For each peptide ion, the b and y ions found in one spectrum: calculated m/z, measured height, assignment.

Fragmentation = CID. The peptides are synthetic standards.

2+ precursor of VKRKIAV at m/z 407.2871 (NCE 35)
118.0863/4.00 <y1>
189.1234/7.00 <y2>
228.1707/2.00 <b2>
313.2290/10.00 <b5^2+>
348.7476/100.00 <b6^2+>
357.7529/60.99 <y6^2+>
384.2718/21.00 <b3>
430.3024/2.00 <y4>
512.3667/4.00 <b4>
586.4035/8.00 <y5>
625.4508/18.99 <b5>
696.4879/36.01 <b6>
714.4985/6.00 <y6>

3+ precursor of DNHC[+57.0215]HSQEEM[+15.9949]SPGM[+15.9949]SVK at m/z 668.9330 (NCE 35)
230.0771/1.79 <b2>
317.6651/3.57 <y6^2+>
332.6165/1.79 <b5^2+>
333.2133/5.36 <y3>
361.1811/1.79 <y7^2+>
367.1360/7.14 <b3>
376.1325/3.57 <b6^2+>
434.6988/5.36 <y8^2+>
440.1617/16.07 <b7^2+>
480.2487/3.57 <y4>
504.6830/41.05 <b8^2+>
527.1667/5.36 <b4>
537.2701/8.93 <y5>
563.7414/10.72 <y10^2+>
569.2043/51.78 <b9^2+>
627.7707/16.07 <y11^2+>
634.3229/100.00 <y6>
642.7220/94.65 <b10^2+>
664.2256/3.57 <b5>
686.2380/25.00 <b11^2+>
721.3549/51.78 <y7>
734.7645/1.79 <b12^2+>
739.8162/10.72 <y13^2+>
751.2576/8.93 <b6>
763.2751/3.57 <b13^2+>
819.8315/19.64 <y14^2+>
836.7928/30.35 <b14^2+>
868.3903/28.57 <y8>
879.3162/16.07 <b7>
880.3089/10.72 <b15^2+>
888.3609/28.57 <y15^2+>
929.8431/26.78 <b16^2+>
945.3824/1.79 <y16^2+>
997.4329/12.50 <y9>
1008.3588/8.93 <b8>
1126.4755/8.93 <y10>
1137.4014/5.36 <b9>

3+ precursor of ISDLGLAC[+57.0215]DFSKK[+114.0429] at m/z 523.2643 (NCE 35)
201.1234/12.00 <b2>
261.1557/9.00 <y1>
312.1792/7.00 <y4^2+>
316.1503/14.00 <b3>
369.6927/4.00 <y5^2+>
389.2507/5.00 <y2>
429.2344/12.00 <b4>
449.7080/26.00 <y6^2+>
476.2827/27.00 <y3>
485.2266/100.00 <y7^2+>
541.7686/17.00 <y8^2+>
570.2793/52.00 <y9^2+>
599.3399/28.00 <b6>
623.3511/17.00 <y4>
626.8214/14.00 <y10^2+>
654.3187/2.00 <b12^2+>
670.3770/18.01 <b7>
684.3348/68.02 <y11^2+>
727.8508/95.02 <y12^2+>
738.3781/22.00 <y5>
830.4077/2.00 <b8>
898.4088/8.00 <y6>
945.4346/6.00 <b9>
969.4459/3.00 <y7>

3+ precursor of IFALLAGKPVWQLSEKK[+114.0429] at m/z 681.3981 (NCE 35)
261.1598/15.00 <b2>
332.1969/31.01 <b3>
359.7083/2.00 <y5^2+>
389.2507/12.00 <y2>
423.7376/3.00 <y6^2+>
445.2809/25.00 <b4>
456.2893/2.00 <b9^2+>
505.8235/2.00 <b10^2+>
516.7773/28.00 <y7^2+>
518.2933/9.00 <y3>
558.3650/26.00 <b5>
566.3115/3.00 <y8^2+>
598.8632/7.00 <b11^2+>
605.3253/43.99 <y4>
614.8379/20.00 <y9^2+>
629.4021/36.01 <b6>
662.8925/28.00 <b12^2+>
686.4236/3.00 <b7>
707.3961/100.00 <y11^2+>
718.4094/27.00 <y5>
719.4344/17.00 <b13^2+>
742.9146/87.99 <y12^2+>
762.9505/5.00 <b14^2+>
799.4567/49.00 <y13^2+>
814.5186/6.00 <b8>
827.4718/4.00 <b15^2+>
846.4680/9.00 <y6>
855.9987/20.00 <y14^2+>
891.5173/50.00 <y15^2+>
911.5713/1.00 <b9>
965.0515/18.99 <y16^2+>
1010.6397/8.00 <b10>
1032.5472/3.00 <y7>
1196.7190/3.00 <b11>
1228.6685/4.00 <y9>
1324.7776/2.00 <b12>

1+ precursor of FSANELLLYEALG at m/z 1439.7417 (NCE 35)
775.3985/3.00 <b7>
888.4825/7.00 <b8>
1051.5459/11.00 <b9>
1180.5885/17.00 <b10>
1251.6256/60.99 <b11>
1364.7096/100.00 <b12>

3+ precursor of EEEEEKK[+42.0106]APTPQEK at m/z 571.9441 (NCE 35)
259.0925/2.00 <b2>
350.1872/29.00 <y6^2+>
385.7058/4.00 <y7^2+>
388.1351/1.00 <b3>
470.7585/1.00 <y8^2+>
472.7140/3.00 <b7^2+>
501.2667/13.00 <y4>
508.2326/31.01 <b8^2+>
534.8060/3.00 <y9^2+>
599.3273/5.00 <y10^2+>
602.3144/2.00 <y5>
607.2828/1.00 <b10^2+>
646.2202/1.00 <b5>
663.8486/4.00 <y11^2+>
699.3672/100.00 <y6>
719.8384/2.00 <b12^2+>
728.3699/9.00 <y12^2+>
770.4043/4.00 <y7>
774.3152/4.00 <b6>
784.3597/1.00 <b13^2+>
1015.4578/3.00 <b8>

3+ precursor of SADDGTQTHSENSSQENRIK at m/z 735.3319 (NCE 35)
274.1034/3.30 <b3>
389.1303/10.98 <b4>
394.2247/4.40 <y6^2+>
437.7407/5.49 <y7^2+>
446.1518/1.10 <b5>
457.1859/1.10 <b9^2+>
481.2567/3.30 <y8^2+>
500.7020/6.59 <b10^2+>
530.3409/13.18 <y4>
538.2782/14.28 <y9^2+>
547.1995/8.79 <b6>
565.2233/2.20 <b11^2+>
602.7994/6.59 <y10^2+>
622.2447/3.30 <b12^2+>
646.3155/21.97 <y11^2+>
659.3835/20.87 <y5>
665.7607/5.49 <b13^2+>
675.2580/10.98 <b7>
714.8449/37.37 <y12^2+>
765.3688/34.07 <y13^2+>
773.3060/2.20 <b15^2+>
776.3057/2.20 <b8>
787.4421/5.49 <y6>
829.3981/31.87 <y14^2+>
837.8273/2.20 <b16^2+>
874.4741/7.69 <y7>
879.9219/31.87 <y15^2+>
894.8488/4.40 <b17^2+>
908.4326/94.47 <y16^2+>
913.3646/6.59 <b9>
961.5061/5.49 <y8>
965.9461/52.74 <y17^2+>
972.8994/24.17 <b18^2+>
1000.3967/3.30 <b10>
1023.4596/100.00 <y18^2+>
1029.4414/20.87 <b19^2+>
1058.9781/6.59 <y19^2+>
1075.5491/4.40 <y9>
1129.4392/6.59 <b11>
1204.5917/2.20 <y10>
1243.4822/1.10 <b12>
1291.6237/2.20 <y11>

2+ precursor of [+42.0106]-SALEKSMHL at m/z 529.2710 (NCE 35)
201.0870/5.00 <b2>
244.1203/2.00 <y4^2+>
269.1608/18.01 <y2>
286.1579/11.00 <b5^2+>
314.1711/18.99 <b3>
372.6891/5.00 <y6^2+>
400.2013/10.00 <y3>
429.2311/23.00 <y7^2+>
443.2137/11.00 <b4>
463.7237/100.00 <b8^2+>
464.7497/41.99 <y8^2+>
487.2333/21.00 <y4>
571.3086/3.00 <b5>
615.3283/33.01 <y5>
658.3406/12.00 <b6>
744.3709/40.99 <y6>
789.3811/24.00 <b7>
857.4550/9.00 <y7>
926.4400/5.00 <b8>
928.4921/1.00 <y8>

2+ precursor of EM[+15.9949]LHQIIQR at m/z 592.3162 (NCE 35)
175.1190/10.00 <y1>
277.0853/15.00 <b2>
303.1775/26.66 <y2>
328.1471/8.33 <b5^2+>
329.2057/5.00 <y5^2+>
390.1693/10.00 <b3>
397.7352/43.33 <y6^2+>
416.2616/54.98 <y3>
454.2773/45.00 <y7^2+>
527.2283/46.66 <b4>
529.3456/56.69 <y4>
655.2868/15.00 <b5>
657.4042/100.00 <y5>
768.3709/21.67 <b6>
794.4631/63.33 <y6>
881.4550/20.00 <b7>
907.5472/31.67 <y7>
1009.5135/15.00 <b8>

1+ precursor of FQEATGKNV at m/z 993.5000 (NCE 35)
360.2242/4.00 <y3>
405.1768/10.00 <b3>
417.2456/17.00 <y4>
476.2140/14.00 <b4>
518.2933/35.01 <y5>
577.2617/34.01 <b5>
589.3304/36.01 <y6>
634.2831/17.00 <b6>
718.3730/36.01 <y7>
762.3781/75.00 <b7>
876.4210/100.00 <b8>

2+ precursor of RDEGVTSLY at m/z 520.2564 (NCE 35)
182.0812/35.06 <y1>
295.1652/11.69 <y2>
373.1774/3.90 <b7^2+>
382.1973/7.79 <y3>
429.7194/46.75 <b8^2+>
483.2449/29.86 <y4>
557.2678/37.67 <b5>
658.3155/16.88 <b6>
745.3475/27.27 <b7>
858.4316/100.00 <b8>

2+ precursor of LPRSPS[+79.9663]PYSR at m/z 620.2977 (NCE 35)
175.1190/2.00 <y1>
262.1510/3.00 <y2>
276.1686/1.00 <b5^2+>
359.6678/2.00 <b6^2+>
367.2452/10.00 <b3>
393.6628/2.00 <y6^2+>
408.1942/2.00 <b7^2+>
425.2143/3.00 <y3>
437.1787/32.01 <y7^2+>
454.2773/8.00 <b4>
489.7259/1.00 <b8^2+>
515.2293/100.00 <y8^2+>
522.2671/75.00 <y4>
533.2419/8.00 <b9^2+>
551.3300/16.00 <b5>
563.7557/68.99 <y9^2+>
689.2654/6.00 <y5>
718.3284/12.00 <b6>
786.3182/6.00 <y6>
815.3811/2.00 <b7>
873.3502/23.00 <y7>
978.4445/3.00 <b8>
1029.4513/4.00 <y8>
1065.4764/2.00 <b9>

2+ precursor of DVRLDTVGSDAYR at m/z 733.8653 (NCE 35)
409.2194/14.00 <y3>
484.2878/5.00 <b4>
599.3148/10.00 <b5>
626.8177/3.00 <y11^2+>
668.2998/5.00 <y6>
676.3519/100.00 <y12^2+>
767.3682/2.00 <y7>
799.4308/1.00 <b7>
868.4159/16.00 <y8>
943.4843/6.00 <b9>
983.4429/3.00 <y9>
1058.5112/15.00 <b10>
1096.5270/4.00 <y10>
1129.5483/2.00 <b11>
1292.6117/2.00 <b12>

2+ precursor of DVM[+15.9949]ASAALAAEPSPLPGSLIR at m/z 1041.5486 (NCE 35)
362.1380/2.00 <b3>
401.2871/4.00 <y3>
433.1751/3.00 <b4>
488.3191/3.00 <y4>
518.8111/2.00 <y10^2+>
520.2072/2.00 <b5>
545.3406/5.00 <y5>
583.3324/4.00 <y11^2+>
591.2443/5.00 <b6>
618.8510/3.00 <y12^2+>
642.3933/100.00 <y6>
662.2814/18.01 <b7>
710.9116/7.00 <y14^2+>
746.4301/3.00 <y15^2+>
755.4774/5.00 <y7>
775.3655/37.99 <b8>
781.9487/7.00 <y16^2+>
825.4647/4.00 <y17^2+>
846.4026/75.00 <b9>
852.5302/35.01 <y8>
860.9832/5.00 <y18^2+>
917.4397/98.00 <b10>
934.5009/8.00 <y19^2+>
939.5622/14.00 <y9>
984.0352/11.00 <y20^2+>
1036.6150/60.01 <y10>
1046.4823/20.00 <b11>
1143.5350/3.00 <b12>
1165.6576/100.00 <y11>
1230.5671/9.00 <b13>
1236.6947/71.00 <y12>
1307.7318/45.00 <y13>
1327.6199/3.00 <b14>
1420.8158/13.00 <y14>
1440.7039/40.99 <b15>
1491.8529/8.00 <y15>
1562.8900/3.00 <y16>
1594.7781/2.00 <b17>
1649.9221/2.00 <y17>
1681.8102/2.00 <b18>
1794.8943/2.00 <b19>
1907.9783/6.00 <b20>